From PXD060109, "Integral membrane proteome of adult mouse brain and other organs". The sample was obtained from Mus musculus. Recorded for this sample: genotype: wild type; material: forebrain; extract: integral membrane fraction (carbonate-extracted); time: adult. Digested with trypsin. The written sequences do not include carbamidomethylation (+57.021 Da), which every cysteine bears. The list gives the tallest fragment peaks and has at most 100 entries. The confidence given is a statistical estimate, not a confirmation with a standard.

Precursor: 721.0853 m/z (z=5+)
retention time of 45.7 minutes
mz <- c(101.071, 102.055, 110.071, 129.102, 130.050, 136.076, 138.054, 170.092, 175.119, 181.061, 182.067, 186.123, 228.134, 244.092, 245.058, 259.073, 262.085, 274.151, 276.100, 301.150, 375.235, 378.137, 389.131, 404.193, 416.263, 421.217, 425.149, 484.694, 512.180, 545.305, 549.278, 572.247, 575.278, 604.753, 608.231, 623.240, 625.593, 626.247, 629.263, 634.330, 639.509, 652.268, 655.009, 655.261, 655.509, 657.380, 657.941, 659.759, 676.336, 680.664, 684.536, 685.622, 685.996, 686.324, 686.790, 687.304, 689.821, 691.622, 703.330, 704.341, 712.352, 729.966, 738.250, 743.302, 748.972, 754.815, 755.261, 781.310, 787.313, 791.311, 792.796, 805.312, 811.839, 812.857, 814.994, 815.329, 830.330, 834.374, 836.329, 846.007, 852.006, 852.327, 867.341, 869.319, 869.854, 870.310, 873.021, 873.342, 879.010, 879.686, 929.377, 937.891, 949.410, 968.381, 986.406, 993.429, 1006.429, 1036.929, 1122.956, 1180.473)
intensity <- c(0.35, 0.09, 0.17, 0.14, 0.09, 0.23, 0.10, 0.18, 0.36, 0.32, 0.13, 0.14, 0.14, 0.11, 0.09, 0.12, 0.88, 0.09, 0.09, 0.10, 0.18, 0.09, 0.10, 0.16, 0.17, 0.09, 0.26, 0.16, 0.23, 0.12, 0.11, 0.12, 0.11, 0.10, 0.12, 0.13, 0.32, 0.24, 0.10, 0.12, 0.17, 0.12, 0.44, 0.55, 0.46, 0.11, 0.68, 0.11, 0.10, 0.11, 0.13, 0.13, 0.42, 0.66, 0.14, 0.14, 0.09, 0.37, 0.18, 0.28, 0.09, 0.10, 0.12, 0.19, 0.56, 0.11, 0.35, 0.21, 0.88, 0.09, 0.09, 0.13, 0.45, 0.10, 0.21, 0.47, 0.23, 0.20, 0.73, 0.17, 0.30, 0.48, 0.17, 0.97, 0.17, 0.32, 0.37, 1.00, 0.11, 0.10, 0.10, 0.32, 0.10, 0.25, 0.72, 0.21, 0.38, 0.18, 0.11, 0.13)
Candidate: NM(+15.99)YSGGENVQM(+15.99)NGDTPHDGGHGGGGHGDCEELQR 99%
Mass error: -4.8 ppm; Intensity explained: 40%; Backbone bonds with an ion: 21 of 33; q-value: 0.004; From protein: Electrogenic sodium bicarbonate cotransporter 1 (Slc4a4, O88343); Protein positions: 405-438; Protein's organism: Mus musculus; Order not fixed by the main ion series: N1-M2, G5-E7, Q10-N12, H17-D18, H21-G23, C29-E30, L32-Q33
Explained peaks: 869.32 -> b(8), 262.09 -> b(2), 986.41 -> y(19)^2, 657.94 -> y(19)^3, 748.97 -> y(22)^3, 811.84 -> y(16)^2, 1006.43 -> y(8), 691.62 -> y(20)^3, 175.12 -> y(1), 755.26 -> b(7), 101.07 -> imm Q, 937.89 -> y(18)^2, 625.59 -> y(18)^3, 425.15 -> b(3), 968.38 -> b(9), 136.08 -> imm Y, 512.18 -> b(4), 834.37 -> y(6), 1036.93 -> y(20)^2, 110.07 -> imm H, 416.26 -> y(3), 805.31 -> b(8)-CH4SO, 572.25 -> y(9)^2, 545.31 -> y(4), 738.25 -> b(7)-NH3, 1122.96 -> y(22)^2, 244.09 -> internal GGE, 754.82 -> y(14)^2, 929.38 -> y(18)-NH3^2, 949.41 -> y(7), 629.26 -> y(11)^2, 729.97 -> y(21)^3, 245.06 -> b(2)-NH3, 102.06 -> imm E